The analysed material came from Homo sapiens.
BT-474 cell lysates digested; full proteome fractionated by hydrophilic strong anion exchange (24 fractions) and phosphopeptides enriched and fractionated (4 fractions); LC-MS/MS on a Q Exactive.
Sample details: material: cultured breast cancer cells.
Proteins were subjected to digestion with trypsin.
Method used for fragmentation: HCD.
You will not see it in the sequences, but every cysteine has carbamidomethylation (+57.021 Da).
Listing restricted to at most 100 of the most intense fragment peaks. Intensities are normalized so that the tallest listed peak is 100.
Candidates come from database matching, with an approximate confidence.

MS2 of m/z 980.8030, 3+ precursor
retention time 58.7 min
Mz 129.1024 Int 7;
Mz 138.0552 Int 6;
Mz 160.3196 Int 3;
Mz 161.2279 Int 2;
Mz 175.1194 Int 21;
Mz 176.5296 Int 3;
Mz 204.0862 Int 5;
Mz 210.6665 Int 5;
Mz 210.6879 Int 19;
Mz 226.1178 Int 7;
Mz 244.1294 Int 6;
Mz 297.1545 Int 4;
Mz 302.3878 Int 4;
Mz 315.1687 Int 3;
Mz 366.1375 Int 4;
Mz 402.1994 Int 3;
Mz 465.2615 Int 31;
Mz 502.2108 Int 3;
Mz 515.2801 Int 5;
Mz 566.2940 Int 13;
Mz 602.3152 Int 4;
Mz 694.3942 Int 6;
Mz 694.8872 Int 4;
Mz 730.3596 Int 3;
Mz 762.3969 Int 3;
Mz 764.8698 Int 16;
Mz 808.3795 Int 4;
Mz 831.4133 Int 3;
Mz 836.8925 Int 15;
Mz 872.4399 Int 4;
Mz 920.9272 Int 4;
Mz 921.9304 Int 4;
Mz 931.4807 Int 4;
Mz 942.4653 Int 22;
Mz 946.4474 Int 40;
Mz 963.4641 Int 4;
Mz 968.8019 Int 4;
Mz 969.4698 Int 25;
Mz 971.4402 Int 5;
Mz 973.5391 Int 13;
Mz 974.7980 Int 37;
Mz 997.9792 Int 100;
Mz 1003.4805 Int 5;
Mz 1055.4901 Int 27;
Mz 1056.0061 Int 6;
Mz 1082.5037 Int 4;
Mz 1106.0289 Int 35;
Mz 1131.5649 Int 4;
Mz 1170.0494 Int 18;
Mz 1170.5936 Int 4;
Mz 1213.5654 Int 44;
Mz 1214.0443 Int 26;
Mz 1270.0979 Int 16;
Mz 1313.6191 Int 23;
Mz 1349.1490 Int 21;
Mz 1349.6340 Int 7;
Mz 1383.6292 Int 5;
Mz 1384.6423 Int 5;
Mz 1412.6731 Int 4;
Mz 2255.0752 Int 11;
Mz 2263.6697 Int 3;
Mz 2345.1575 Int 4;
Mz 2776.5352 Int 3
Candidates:
#1 DKASLSQTDGPPAGSPGQDSDLRQELDR 0.99
Mods: none | Elemental formula: C119H194N38O49 | Mass error: +0.5 ppm | Matched intensity: 76% | From protein: Serine/threonine-protein kinase MRCK gamma (CDC42BPG, Q6DT37) | Measured neutral mass: 2939.387 Da | Order taken from the database: P12-A13, P16-D19, S20-D21, L22-D27
Fragment annotation:
- 175.1194: y1
- 226.1178: b2-H2O
- 244.1294: b2
- 297.1545: b3-H2O
- 315.1687: b3
- 402.1994: b4
- 465.2615: y7²⁺
- 515.2801: b5
- 566.2940: y9²⁺
- 602.3152: b6
- 730.3596: b7
- 764.8698: y13²⁺
- 808.3795: y14²⁺
- 831.4133: b8
- 836.8925: y15²⁺
- 920.9272: y17²⁺
- 942.4653: y27³⁺
- 946.4474: b9
- 969.4698: y18²⁺
- 974.7980: parent-H2O³⁺
- 997.9792: y19²⁺
- 1003.4805: b10
- 1055.4901: y20²⁺
- 1082.5037: b11-H2O
- 1106.0289: y21²⁺
- 1131.5649: y9
- 1170.0494: y22²⁺
- 1213.5654: y23²⁺
- 1270.0979: y24²⁺
- 1313.6191: y25²⁺
- 1349.1490: y26²⁺
- 1383.6292: b27²⁺
- 1412.6731: b15